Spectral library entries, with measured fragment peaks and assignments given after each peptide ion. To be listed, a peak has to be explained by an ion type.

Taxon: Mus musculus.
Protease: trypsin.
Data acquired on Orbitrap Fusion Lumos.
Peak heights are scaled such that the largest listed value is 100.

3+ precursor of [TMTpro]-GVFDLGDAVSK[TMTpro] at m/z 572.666
120.0804 20 = imm F
143.1174 3 = int LG-28
171.1123 2 = int LG
244.0921 3 = int GDA
263.1021 7 = int FD
286.1390 5 = int DLG
305.2138 15 = whole tag
362.2353 6 = b1
401.1661 2 = int DLGD
433.3088 4 = a2
451.3191 51 = y1
461.3035 29 = b2
538.3510 65 = y2
608.3716 16 = b3
637.4192 12 = y3
723.3983 100 = b4
1008.5292 19 = b7
Reliability: secure

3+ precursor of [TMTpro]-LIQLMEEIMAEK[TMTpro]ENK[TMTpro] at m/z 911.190
305.2138 51 = whole tag
355.2331 9 = int IQL
390.3029 33 = a1
418.2977 100 = b1
451.3191 71 = y1
531.3818 43 = b2
565.3620 15 = y2
659.4401 49 = b3
694.4044 11 = y3
772.5242 37 = b4
903.5633 13 = b5
1161.6476 35 = b7
1274.7314 17 = b8
2731.5420 19 = p
Reliability: secure

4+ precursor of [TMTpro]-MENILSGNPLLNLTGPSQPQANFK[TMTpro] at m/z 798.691
120.0804 25 = imm F
155.0811 8 = int GP
157.0968 5 = int PS-28
167.0811 10 = int PS-18
183.1123 6 = int LS-18
183.1487 18 = int PL-28
185.0915 7 = int PS
198.1232 6 = int QP-28
200.1389 5 = int NI-28
201.1229 6 = int LS
211.1436 16 = int PL
212.1025 5 = int NP
224.1023 5 = int GPS-18
226.1180 22 = int QP
228.1337 11 = int NI
242.1129 5 = int GPS
295.1395 6 = int PSQ-18
297.1551 8 = int PQA
305.2137 20 = whole tag
313.1498 8 = int PSQ
436.2541 23 = b1
438.2699 10 = int NPLL
451.3189 59 = y1
551.3536 5 = int PLLNL
565.2961 23 = b2
598.3872 25 = y2
651.3443 9 = a3
679.3384 100 = b3
695.4030 12 = y3-17
712.4293 22 = y3
764.4278 27 = a4
783.4662 25 = y4
792.4220 94 = b4
894.4985 5 = y5-17
905.5057 39 = b5
974.5276 5 = b6-18
992.5387 12 = b6
1008.5761 32 = y6
1049.5592 8 = b7
1135.6045 5 = y19-17^2
1163.5996 35 = b8
1260.6553 8 = b9
Reliability: secure